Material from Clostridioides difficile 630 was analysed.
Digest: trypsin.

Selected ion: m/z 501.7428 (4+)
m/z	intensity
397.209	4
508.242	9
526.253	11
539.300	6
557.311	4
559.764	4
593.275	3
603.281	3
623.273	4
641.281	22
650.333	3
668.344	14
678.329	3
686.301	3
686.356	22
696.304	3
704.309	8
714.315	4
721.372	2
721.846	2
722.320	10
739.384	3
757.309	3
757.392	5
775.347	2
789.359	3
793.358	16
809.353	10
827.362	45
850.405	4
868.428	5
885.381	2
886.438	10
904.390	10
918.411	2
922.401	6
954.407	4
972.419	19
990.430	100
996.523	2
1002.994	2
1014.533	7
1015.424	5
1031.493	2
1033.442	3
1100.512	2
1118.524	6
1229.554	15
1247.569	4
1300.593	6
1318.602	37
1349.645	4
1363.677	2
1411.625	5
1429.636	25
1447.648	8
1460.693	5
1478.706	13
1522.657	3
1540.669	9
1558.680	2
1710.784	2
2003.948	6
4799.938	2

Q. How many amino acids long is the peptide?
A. Residue count: 15.

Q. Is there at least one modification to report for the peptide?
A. No modifications to list.

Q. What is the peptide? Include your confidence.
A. KLWEEAEKYWDEYSK - 99%

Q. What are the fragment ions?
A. {"397.209": "y3", "508.242": "y4-H2O", "526.253": "y4", "539.300": "b4-H2O", "557.311": "b4", "559.764": "y8(2+)", "593.275": "int(KYWD)", "623.273": "y5-H2O", "641.281": "y5", "668.344": "b5-H2O", "686.356": "b5", "739.384": "b6-H2O", "757.392": "b6", "809.353": "y6-H2O", "827.362": "y6", "868.428": "b7-H2O", "886.438": "b7", "972.419": "y7-H2O", "990.430": "y7", "996.523": "b8-H2O", "1014.533": "b8", "1100.512": "y8-H2O", "1118.524": "y8", "1229.554": "y9-H2O", "1247.569": "y9", "1300.593": "y10-H2O", "1318.602": "y10", "1363.677": "b10", "1429.636": "y11-H2O", "1447.648": "y11", "1460.693": "b11-H2O", "1478.706": "b11", "1558.680": "y12-H2O", "2003.948": "parent"}

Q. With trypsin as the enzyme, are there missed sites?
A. Cleavage was missed after K1 and K8, for a total of 2.

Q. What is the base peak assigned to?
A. The identity of the m/z 990.430 peak is y7: the last 7 residues (YWDEYSK), charge 1+.

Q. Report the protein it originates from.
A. Uncharacterized protein (CD630_15810, Q186D6), residues 95 to 109.

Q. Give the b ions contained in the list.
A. b4, b5, b6, b7, b8, b10 and b11.